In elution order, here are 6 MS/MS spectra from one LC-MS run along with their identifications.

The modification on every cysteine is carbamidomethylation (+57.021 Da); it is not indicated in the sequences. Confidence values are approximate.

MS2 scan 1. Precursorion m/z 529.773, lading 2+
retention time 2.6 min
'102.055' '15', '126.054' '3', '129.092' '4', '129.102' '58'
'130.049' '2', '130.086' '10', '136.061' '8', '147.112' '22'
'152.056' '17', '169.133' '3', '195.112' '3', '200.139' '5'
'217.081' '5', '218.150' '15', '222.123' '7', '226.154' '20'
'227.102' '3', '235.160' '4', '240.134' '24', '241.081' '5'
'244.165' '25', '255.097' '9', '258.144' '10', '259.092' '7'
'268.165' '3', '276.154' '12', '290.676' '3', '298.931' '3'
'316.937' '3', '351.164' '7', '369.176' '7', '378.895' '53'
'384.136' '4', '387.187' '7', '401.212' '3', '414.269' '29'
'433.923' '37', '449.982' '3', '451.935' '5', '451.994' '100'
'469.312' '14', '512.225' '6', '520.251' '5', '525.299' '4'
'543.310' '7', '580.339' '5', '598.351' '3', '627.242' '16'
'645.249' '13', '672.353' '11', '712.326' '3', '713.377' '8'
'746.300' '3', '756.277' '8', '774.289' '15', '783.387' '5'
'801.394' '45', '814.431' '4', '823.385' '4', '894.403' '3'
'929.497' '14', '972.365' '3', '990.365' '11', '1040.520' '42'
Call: EKEEEPVAK - 0.99
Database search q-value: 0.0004
Identified fragments:
a1: 102.055
y1-H2O: 129.102
y1-NH3: 130.086
y1: 147.112
y2-H2O: 200.139
y2: 218.150
b2-H2O: 240.134
b2: 258.144
internal-PVA: 268.165
b3-H2O: 369.176
b3: 387.187
y4: 414.269
y5-H2O: 525.299
y5: 543.310
y6: 672.353
y7-H2O: 783.387
y7: 801.394
b7-H2O: 823.385
b8-H2O: 894.403
y8: 929.497
Likely co-fragmented peptide: EERDDETDEPKPK, charge 3, m/z 529.91; its peaks: y2 244.165, b2 259.092, y4 469.312, y5 598.351, b5 645.249, y6 713.377, b6 774.289, y7 814.431, b8 990.365

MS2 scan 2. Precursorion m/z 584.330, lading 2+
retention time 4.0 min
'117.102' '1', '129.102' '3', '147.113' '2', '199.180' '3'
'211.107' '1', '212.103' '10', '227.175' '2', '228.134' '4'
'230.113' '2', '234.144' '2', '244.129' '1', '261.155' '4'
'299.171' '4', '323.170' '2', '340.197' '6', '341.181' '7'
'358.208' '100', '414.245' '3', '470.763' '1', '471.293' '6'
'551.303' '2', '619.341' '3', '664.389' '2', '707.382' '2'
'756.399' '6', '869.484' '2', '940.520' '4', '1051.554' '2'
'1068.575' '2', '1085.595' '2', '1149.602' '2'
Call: VQALHSAVQSK - 0.99
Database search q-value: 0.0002
Identified fragments:
y1-H2O: 129.102
y1: 147.113
b2-NH3: 211.107
b2: 228.134
y2: 234.144
b3: 299.171
y9^2: 470.763
y6: 619.341
b7: 707.382
y7: 756.399
y8: 869.484
y9: 940.520
y10-NH3: 1051.554
y10: 1068.575

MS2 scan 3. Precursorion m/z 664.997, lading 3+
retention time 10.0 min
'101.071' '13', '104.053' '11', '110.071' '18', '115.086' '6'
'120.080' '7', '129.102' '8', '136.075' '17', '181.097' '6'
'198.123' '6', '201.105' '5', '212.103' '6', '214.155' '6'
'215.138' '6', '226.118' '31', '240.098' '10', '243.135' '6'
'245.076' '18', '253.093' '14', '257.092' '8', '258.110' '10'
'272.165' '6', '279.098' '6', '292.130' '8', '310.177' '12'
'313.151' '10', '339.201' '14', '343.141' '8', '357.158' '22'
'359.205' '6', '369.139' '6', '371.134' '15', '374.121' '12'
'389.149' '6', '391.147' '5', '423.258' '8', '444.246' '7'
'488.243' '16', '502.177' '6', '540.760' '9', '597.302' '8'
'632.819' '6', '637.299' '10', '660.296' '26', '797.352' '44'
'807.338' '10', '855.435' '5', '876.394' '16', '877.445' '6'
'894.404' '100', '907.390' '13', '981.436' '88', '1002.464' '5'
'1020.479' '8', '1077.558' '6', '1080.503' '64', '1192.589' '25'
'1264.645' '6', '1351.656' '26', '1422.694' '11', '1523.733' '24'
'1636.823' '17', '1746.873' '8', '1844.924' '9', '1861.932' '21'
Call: MPQLTASAIVSPHGDESPR - 0.99
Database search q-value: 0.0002
Identified fragments:
imm(Q): 101.071
imm(M): 104.053
imm(H): 110.071
internal-PQ-CO: 198.123
a2: 201.105
internal-LT: 215.138
internal-PQ: 226.118
internal-DE: 245.076
internal-PQL: 339.201
b3: 357.158
y3: 359.205
y4: 488.243
y10^2: 540.760
y11^2: 597.302
y12^2: 632.819
y6: 660.296
y7: 797.352
y8-H2O: 876.394
y8: 894.404
y9: 981.436
y10: 1080.503
y13: 1351.656
y14: 1422.694
y15: 1523.733
y16: 1636.823
y17-H2O: 1746.873
y18-NH3: 1844.924
y18: 1861.932

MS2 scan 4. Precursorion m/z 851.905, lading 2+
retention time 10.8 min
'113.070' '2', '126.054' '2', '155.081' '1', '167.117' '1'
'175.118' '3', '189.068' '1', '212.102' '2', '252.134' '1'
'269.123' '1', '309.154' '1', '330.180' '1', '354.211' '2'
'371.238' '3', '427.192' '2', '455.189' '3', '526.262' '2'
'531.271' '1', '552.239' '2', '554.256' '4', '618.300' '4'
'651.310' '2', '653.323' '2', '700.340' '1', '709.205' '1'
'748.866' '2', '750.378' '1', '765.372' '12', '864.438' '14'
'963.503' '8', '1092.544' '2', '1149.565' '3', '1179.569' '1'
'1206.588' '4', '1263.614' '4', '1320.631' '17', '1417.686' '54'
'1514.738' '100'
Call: GMPPGGGGEVVFSCPVR - 0.99
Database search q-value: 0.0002
Identified fragments:
internal-PG: 155.081
y1: 175.118
b2: 189.068
internal-PGG: 212.102
internal-PPG: 252.134
internal-PGGG: 269.123
internal-PPGG: 309.154
y3-NH3: 354.211
y3: 371.238
internal-PGGGGE: 455.189
y4: 531.271
y5: 618.300
y14-H2O^2: 700.340
y15-H2O^2: 748.866
y6: 765.372
y7: 864.438
y8: 963.503
y9: 1092.544
y10: 1149.565
y11: 1206.588
y12: 1263.614
y13: 1320.631
y14: 1417.686
y15: 1514.738

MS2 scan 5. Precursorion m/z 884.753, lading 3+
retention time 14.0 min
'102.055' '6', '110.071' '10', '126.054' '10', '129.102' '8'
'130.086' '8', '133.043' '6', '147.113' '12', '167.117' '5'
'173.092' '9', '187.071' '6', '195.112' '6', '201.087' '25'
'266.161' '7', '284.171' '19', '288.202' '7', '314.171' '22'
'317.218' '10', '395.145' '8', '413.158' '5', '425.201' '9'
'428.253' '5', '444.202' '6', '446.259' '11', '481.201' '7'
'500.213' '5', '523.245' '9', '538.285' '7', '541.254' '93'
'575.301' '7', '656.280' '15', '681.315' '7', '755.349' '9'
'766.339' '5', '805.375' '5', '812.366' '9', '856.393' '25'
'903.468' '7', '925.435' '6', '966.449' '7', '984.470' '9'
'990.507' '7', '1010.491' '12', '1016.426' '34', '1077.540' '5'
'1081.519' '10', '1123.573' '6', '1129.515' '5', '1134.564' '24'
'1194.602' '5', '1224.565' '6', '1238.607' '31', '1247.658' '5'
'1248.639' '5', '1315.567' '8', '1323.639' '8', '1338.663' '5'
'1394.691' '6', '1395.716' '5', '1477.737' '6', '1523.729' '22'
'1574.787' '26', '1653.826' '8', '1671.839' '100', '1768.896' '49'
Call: AELLMSLHDLDVGEICTVDPCHK - 0.99
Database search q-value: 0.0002
Identified fragments:
imm(E): 102.055
imm(H): 110.071
y1-H2O: 129.102
y1-NH3: 130.086
imm(C(cam)): 133.043
y1: 147.113
a2: 173.092
internal-GE: 187.071
b2: 201.087
y2-H2O: 266.161
y2: 284.171
b3: 314.171
internal-PCH: 395.145
y3: 444.202
internal-HDLD: 481.201
y4-H2O: 523.245
y4: 541.254
y5: 656.280
y6: 755.349
y7: 856.393
b9: 1010.491
y8: 1016.426
b10: 1123.573
y9: 1129.515
b11: 1238.607
y11: 1315.567
b13: 1394.691
b14: 1523.729

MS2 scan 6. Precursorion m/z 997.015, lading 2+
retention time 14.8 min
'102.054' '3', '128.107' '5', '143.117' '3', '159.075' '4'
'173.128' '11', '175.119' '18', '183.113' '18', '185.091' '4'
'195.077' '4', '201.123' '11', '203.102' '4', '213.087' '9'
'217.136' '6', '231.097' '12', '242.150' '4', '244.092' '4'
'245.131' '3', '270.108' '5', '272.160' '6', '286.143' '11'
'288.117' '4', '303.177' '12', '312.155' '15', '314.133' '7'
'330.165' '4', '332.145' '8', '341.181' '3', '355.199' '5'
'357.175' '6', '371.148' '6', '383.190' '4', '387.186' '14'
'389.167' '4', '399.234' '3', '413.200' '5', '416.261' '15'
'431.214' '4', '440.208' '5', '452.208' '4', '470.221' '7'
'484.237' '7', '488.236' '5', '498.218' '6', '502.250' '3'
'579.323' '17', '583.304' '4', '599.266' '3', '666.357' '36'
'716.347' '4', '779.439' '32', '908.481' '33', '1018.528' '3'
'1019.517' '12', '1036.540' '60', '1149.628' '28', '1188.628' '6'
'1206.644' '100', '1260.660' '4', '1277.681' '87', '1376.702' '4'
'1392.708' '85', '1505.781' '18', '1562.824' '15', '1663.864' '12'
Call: VTETGLDAGLQELSYLQR - 0.99
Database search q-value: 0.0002
Identified fragments:
imm(E): 102.054
internal-TG: 159.075
a2: 173.128
y1: 175.119
b2-H2O: 183.113
b2: 201.123
internal-TE-CO: 203.102
internal-TE-H2O: 213.087
internal-TE: 231.097
internal-LQ: 242.150
internal-DAG: 244.092
internal-ETG-H2O: 270.108
internal-TGL: 272.160
internal-ETG: 288.117
y2: 303.177
b3-H2O: 312.155
internal-TET-H2O: 314.133
b3: 330.165
internal-TET: 332.145
internal-GLDA: 357.175
internal-TGLD: 387.186
internal-TETG: 389.167
y3-NH3: 399.234
b4-H2O: 413.200
y3: 416.261
b4: 431.214
b5-H2O: 470.221
b5: 488.236
y4: 579.323
b6-H2O: 583.304
y5: 666.357
b7: 716.347
y6: 779.439
y7: 908.481
y8-H2O: 1018.528
y8-NH3: 1019.517
y8: 1036.540
y9: 1149.628
y10-H2O: 1188.628
y10: 1206.644
y11-NH3: 1260.660
y11: 1277.681
y12: 1392.708
y13: 1505.781
y14: 1562.824
y15: 1663.864

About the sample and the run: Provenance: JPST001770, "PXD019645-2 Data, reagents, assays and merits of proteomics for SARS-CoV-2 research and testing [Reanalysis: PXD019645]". Proteolysis: trypsin. The mass spectrometer used for acquisition was Orbitrap Fusion Lumos.